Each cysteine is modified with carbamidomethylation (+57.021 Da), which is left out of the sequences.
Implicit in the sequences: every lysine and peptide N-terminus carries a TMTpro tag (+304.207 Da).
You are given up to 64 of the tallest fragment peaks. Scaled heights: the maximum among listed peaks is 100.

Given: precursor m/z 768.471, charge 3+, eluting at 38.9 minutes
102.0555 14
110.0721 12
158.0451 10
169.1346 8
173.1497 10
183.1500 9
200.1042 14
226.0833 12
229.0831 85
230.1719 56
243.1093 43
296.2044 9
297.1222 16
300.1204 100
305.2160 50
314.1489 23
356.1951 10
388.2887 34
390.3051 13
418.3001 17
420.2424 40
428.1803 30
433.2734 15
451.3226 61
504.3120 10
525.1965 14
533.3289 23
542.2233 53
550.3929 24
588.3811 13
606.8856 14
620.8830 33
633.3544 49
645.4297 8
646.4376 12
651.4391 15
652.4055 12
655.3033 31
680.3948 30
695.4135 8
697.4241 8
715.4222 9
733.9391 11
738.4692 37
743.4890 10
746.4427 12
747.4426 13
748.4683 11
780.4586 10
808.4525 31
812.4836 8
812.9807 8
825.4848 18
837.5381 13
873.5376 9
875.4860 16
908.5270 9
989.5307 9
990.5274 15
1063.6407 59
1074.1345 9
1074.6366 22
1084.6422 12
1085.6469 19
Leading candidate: DLFQKPEVSTVK (prob. 99%)
Elemental formula: C87[13C]21H178N18[15N]6O29; Share of listed intensity explained: 33%; Cleavages seen: 10 of 11; Protein match: Heat shock 70 kDa protein 12A (Hspa12a, Q8K0U4); Location: 465-476; Residues the ladder does not order: P6-E7
What each peak is:
102.0555 14 Imm-E
110.0721 12 ?
158.0451 10 ?
169.1346 8 ?
173.1497 10 ?
183.1500 9 ?
200.1042 14 ?
226.0833 12 ?
229.0831 85 ?
230.1719 56 ?
243.1093 43 ?
296.2044 9 ?
297.1222 16 ?
300.1204 100 ?
305.2160 50 intact tag
314.1489 23 ?
356.1951 10 ?
388.2887 34 ?
390.3051 13 ?
418.3001 17 ?
420.2424 40 b1
428.1803 30 ?
433.2734 15 ?
451.3226 61 y1
504.3120 10 ?
525.1965 14 ?
533.3289 23 b2
542.2233 53 ?
550.3929 24 y2
588.3811 13 ?
606.8856 14 ?
620.8830 33 b5++
633.3544 49 ?
645.4297 8 ?
646.4376 12 ?
651.4391 15 y3
652.4055 12 a3
655.3033 31 ?
680.3948 30 b3
695.4135 8 ?
697.4241 8 ?
715.4222 9 ?
733.9391 11 b7++
738.4692 37 y4
743.4890 10 ?
746.4427 12 ?
747.4426 13 ?
748.4683 11 y8++
780.4586 10 a4
808.4525 31 b4
812.4836 8 ?
812.9807 8 ?
825.4848 18 ?
837.5381 13 y5
873.5376 9 ?
875.4860 16 ?
908.5270 9 ?
989.5307 9 ?
990.5274 15 ?
1063.6407 59 y7
1074.1345 9 ?
1074.6366 22 ?
1084.6422 12 ?
1085.6469 19 ?

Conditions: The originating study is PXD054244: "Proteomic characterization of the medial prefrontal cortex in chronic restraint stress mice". Source species: Mus musculus. Enzyme used for proteolysis: trypsin. Measurements were performed with Orbitrap Fusion Lumos as the instrument.